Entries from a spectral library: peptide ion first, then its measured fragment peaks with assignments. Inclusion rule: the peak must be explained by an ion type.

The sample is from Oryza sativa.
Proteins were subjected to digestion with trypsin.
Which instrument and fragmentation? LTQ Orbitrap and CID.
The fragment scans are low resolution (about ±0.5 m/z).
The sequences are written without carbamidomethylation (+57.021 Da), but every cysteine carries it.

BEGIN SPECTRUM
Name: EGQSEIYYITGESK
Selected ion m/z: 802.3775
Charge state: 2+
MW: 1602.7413
# m/z|I|ion
234.2|35|y2
297.2|112|b3-H2O
363.3|38|y3
420.2|225|y4
513.0|289|b5-H2O
521.3|606|y5
522.4|86|y5 iso1
531.2|83|b5
626.1|419|b6-H2O
634.3|351|y6
635.3|63|y6 iso1
644.3|147|b6
779.3|107|y7-H2O or a7
789.1|316|b7-H2O
790.2|94|b7-H2O iso1
943.4|37|y8-NH3
960.4|999|y8
961.4|315|y8 iso1
1073.4|569|y9
1074.5|239|y9 iso1
1083.3|156|b9
1084.3|56|b9 iso1
1289.4|204|y11
1290.6|86|y11 iso1
END SPECTRUM
Confidence in the match: secure, 99%